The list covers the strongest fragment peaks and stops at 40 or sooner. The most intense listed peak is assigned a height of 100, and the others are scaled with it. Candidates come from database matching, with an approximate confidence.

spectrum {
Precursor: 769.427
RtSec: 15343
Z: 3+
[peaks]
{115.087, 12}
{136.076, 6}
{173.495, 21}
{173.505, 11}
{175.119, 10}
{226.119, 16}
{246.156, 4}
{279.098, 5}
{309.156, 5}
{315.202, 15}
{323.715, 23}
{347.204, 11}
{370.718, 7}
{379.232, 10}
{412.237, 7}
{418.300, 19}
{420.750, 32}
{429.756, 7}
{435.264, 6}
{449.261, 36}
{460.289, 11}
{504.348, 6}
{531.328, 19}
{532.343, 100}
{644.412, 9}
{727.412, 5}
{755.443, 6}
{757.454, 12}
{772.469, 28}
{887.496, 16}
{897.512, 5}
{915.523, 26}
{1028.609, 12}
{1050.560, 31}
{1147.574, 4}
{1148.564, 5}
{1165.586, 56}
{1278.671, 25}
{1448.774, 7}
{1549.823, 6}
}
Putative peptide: [TMTpro]-LNPQTGLIDYDQLALTAR
Probability correct: 99%
Modified residues: a TMTpro tag on the N-terminus
Chemical formula: C96[13C]7H169N25[15N]2O32
Calculated monoisotopic mass: 2305.2603 Da
Bond coverage: 16 of 17
Protein match: Serine hydroxymethyltransferase, mitochondrial (Shmt2, Q9CZN7)
Organism: Mus musculus
Measured neutral mass: 2305.259 Da
Order not shown by the fragments: P3-Q4
Peak identities: 175.119 = y1 | 246.156 = y2 | 347.204 = y3 | 460.289 = y4 | 531.328 = y5 | 644.412 = y6 | 772.469 = y7 | 887.496 = y8 | 1050.560 = y9 | 1165.586 = y10 | 1278.671 = y11 | 1448.774 = y13 | 1549.823 = y14 | 418.300 = b1 | 532.343 = b2 | 757.454 = b4 | 915.523 = b6 | 1028.609 = b7 | 755.443 = y7-NH3 | 1147.574 = y10-H2O | 1148.564 = y10-NH3 | 897.512 = b6-H2O | 504.348 = a2 | 226.119 = internal PQ | 279.098 = internal DY | 136.076 = imm. Y

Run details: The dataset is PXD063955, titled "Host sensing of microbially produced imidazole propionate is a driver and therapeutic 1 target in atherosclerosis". Sample: Mus musculus. Protein digestion was performed with trypsin. MS instrument: Orbitrap Fusion | fragmentation: HCD.